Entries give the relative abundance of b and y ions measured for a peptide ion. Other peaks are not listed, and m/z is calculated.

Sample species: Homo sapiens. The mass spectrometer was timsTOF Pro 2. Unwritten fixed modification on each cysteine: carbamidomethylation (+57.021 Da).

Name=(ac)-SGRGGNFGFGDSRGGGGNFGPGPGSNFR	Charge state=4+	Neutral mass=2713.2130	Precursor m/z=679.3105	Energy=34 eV
|ProductMz|I(rel)|annotation|
|:---|:---|:---|
|339.1719|74|y6++|
|367.6826|68|y7++|
|416.2090|82|y8++|
|436.2303|30|y3|
|444.7198|90|y9++|
|523.2623|39|y4|
|580.2838|57|y5|
|677.3365|37|y6|
|718.3267|22|b7|
|734.3580|41|y7|
|754.8349|13|b16++|
|783.3456|54|b17++|
|831.4108|36|y8|
|840.3671|23|b18++|
|888.4323|81|y9|
|913.9013|44|b19++|
|942.4120|100|b20++|
|1019.4492|51|b22++|
|1035.5006|30|y10|
|1072.4883|22|y22++|
|1320.6080|10|y14|
END

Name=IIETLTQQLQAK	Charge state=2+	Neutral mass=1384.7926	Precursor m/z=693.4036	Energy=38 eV
|ProductMz|I(rel)|annotation|
|:---|:---|:---|
|218.1499|41|y2|
|227.1754|42|b2|
|346.2085|52|y3|
|356.2180|42|b3|
|457.2657|18|b4|
|459.2926|40|y4|
|570.3497|23|b5|
|587.3511|30|y5|
|671.3974|45|b6|
|715.4097|37|y6|
|799.4560|29|b7|
|816.4574|100|y7|
|927.5146|40|b8|
|929.5414|55|y8|
|1030.5891|51|y9|
|1040.5986|4|b9|
|1159.6317|45|y10|
|1168.6572|32|b10|
|1239.6943|32|b11|
|1272.7158|19|y11|
END

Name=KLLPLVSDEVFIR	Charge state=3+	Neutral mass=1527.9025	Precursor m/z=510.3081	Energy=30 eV
|ProductMz|I(rel)|annotation|
|:---|:---|:---|
|288.2030|39|y2|
|355.2704|22|b3|
|435.2714|28|y3|
|452.3231|4|b4|
|534.3398|36|y4|
|565.4072|100|b5|
|644.3690|26|y11++|
|663.3824|47|y5|
|664.4756|13|b6|
|778.4094|27|y6|
|865.4414|27|y7|
|866.5346|23|b8|
|964.5098|31|y8|
|995.5771|36|b9|
END

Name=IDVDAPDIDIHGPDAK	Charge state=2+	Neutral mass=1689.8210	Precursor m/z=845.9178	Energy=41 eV
|ProductMz|I(rel)|annotation|
|:---|:---|:---|
|328.1867|97|b3|
|430.2296|83|y4|
|443.2137|61|b4|
|487.2511|74|y5|
|514.2507|70|b5|
|624.3100|48|y6|
|726.3304|95|b7|
|737.3940|44|y7|
|839.4146|46|b8|
|852.4210|9|y8|
|965.5051|19|y9|
|1067.5255|23|b10|
|1080.5320|100|y10|
|1177.5848|94|y11|
|1248.6219|33|y12|
|1363.6488|75|y13|
END

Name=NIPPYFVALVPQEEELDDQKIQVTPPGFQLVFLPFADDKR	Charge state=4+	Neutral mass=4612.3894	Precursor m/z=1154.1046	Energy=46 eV
|ProductMz|I(rel)|annotation|
|:---|:---|:---|
|604.3049|65|y5|
|660.8691|100|y11++|
|732.3715|61|b6|
|751.3734|68|y6|
|831.4399|41|b7|
|848.4261|67|y7|
|902.4771|57|b8|
|961.5101|69|y8|
|1108.5786|48|y9|
|1114.6295|21|b10|
|1163.5837|62|b20++|
|1207.6470|21|y10|
|1208.6730|34|y21++|
|1220.1257|34|b21++|
END

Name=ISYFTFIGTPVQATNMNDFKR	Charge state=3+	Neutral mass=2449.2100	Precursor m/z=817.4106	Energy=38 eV
|ProductMz|I(rel)|annotation|
|:---|:---|:---|
|364.1867|43|b3|
|511.2551|43|b4|
|565.3093|25|y4|
|612.3028|35|b5|
|679.3522|40|y5|
|710.8537|90|y12++|
|759.3712|40|b6|
|761.3776|42|y13++|
|789.8883|63|y14++|
|810.3927|25|y6|
|846.4303|61|y15++|
|872.4553|28|b7|
|919.9645|37|y16++|
|970.4883|100|y17++|
|1025.4833|45|y8|
|1030.5244|52|b9|
|1044.0226|76|y18++|
|1096.5204|34|y9|
|1169.0703|61|y20++|
|1224.5790|6|y10|
|1521.7478|39|y13|
END

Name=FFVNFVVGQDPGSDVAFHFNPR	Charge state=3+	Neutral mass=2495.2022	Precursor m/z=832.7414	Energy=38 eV
|ProductMz|I(rel)|annotation|
|:---|:---|:---|
|267.1452|51|y4++|
|272.1717|36|y2|
|295.1441|31|b2|
|386.2146|15|y3|
|394.2125|66|b3|
|409.2088|44|y6++|
|444.7274|49|y7++|
|494.2616|65|y8++|
|508.2554|39|b4|
|533.2831|24|y4|
|655.3239|59|b5|
|670.3420|36|y5|
|672.3282|55|y12++|
|729.8417|8|y13++|
|754.3923|43|b6|
|793.8710|79|y14++|
|817.4104|27|y6|
|822.3817|60|y15++|
|853.4607|31|b7|
|871.9159|100|y16++|
|888.4475|26|y7|
|910.4822|13|b8|
|921.4501|31|y17++|
|987.5159|22|y8|
|994.9843|41|y18++|
|1038.5408|30|b9|
|1052.0057|23|y19++|
|1056.0048|23|b19++|
|1101.5399|44|y20++|
|1102.5428|87|y9|
|1189.5748|10|y10|
|1246.5963|14|y11|
|1343.6492|36|y12|
|1458.6760|32|y13|
END

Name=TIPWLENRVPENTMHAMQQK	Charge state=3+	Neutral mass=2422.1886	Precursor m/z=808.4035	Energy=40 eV
|ProductMz|I(rel)|annotation|
|:---|:---|:---|
|275.1714|55|y2|
|403.2299|38|y3|
|498.2711|57|b4|
|544.7524|51|y9++|
|657.8001|48|y11++|
|707.3343|50|y12++|
|742.3665|38|y6|
|785.3849|66|y13++|
|842.4063|58|y14++|
|854.4407|27|b7|
|873.4070|48|y7|
|906.9276|100|y15++|
|963.4697|65|y16++|
|1056.5093|63|y17++|
|1105.0356|34|y18++|
|1217.5402|39|y10|
|1314.5929|27|y11|
END

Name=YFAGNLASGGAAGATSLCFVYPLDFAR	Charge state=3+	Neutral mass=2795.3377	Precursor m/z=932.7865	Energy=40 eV
|ProductMz|I(rel)|annotation|
|:---|:---|:---|
|311.1390|19|b2|
|359.6978|29|y6++|
|382.1761|46|b3|
|393.2245|29|y3|
|508.2514|24|y4|
|553.2405|20|b5|
|621.3355|15|y5|
|644.3132|20|y10++|
|666.3246|21|b6|
|700.8552|25|y11++|
|718.3882|100|y6|
|737.3617|11|b7|
|744.3712|33|y12++|
|794.8951|14|y13++|
|824.3937|10|b8|
|830.4136|19|y14++|
|881.4152|16|b9|
|881.4516|26|y7|
|938.4366|14|b10|
|980.5200|29|y8|
|1009.4738|17|b11|
|1030.4989|25|y20++|
|1080.5109|21|b12|
|1127.5884|6|y9|
|1137.5323|22|b13|
|1208.5695|21|b14|
|1287.6190|13|y10|
|1309.6172|16|b15|
|1509.7333|13|b17|
END